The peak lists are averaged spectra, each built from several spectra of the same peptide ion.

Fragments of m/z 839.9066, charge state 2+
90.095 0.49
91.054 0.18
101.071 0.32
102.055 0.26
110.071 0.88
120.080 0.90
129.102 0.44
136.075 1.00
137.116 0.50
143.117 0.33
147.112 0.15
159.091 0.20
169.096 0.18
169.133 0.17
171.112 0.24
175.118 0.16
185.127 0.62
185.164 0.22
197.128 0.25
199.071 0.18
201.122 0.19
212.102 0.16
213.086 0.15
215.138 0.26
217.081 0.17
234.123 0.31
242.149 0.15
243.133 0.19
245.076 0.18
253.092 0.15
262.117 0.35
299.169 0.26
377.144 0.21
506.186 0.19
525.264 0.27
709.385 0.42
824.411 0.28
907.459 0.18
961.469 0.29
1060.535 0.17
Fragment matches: 185.127 y1 +R[+10.0083]; 299.169 y2 +N; 525.264 y4 +PE; 709.385 y6 +LA; 824.411 y7 +D; 961.469 y8 +H; 1060.535 y9 +V; 262.117 b2 +NF; 377.144 b3 +D; 506.186 b4 +E; 234.123 a2; 169.096 internal AP; 215.138 internal EI-CO; 217.081 internal DE-CO; 243.133 internal EI; 245.076 internal DE; 253.092 internal HD; 102.055 imm E; 110.071 imm H; 120.080 imm F
Match: NFDEIVHDLAPENR[+10.0083] (0.99)
Modified residues: a heavy SILAC label on R14 | Formula: C66[13C]6H109N17[15N]4O25 | Backbone bonds with an ion: 10 of 13 | Protein match: Malate synthase G (glcB, P37330) | Residues the ladder does not order: N1-F2, L9-A10, P11-E12

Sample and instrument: The sample under study is from Escherichia coli. The experiment used HCD for fragmentation.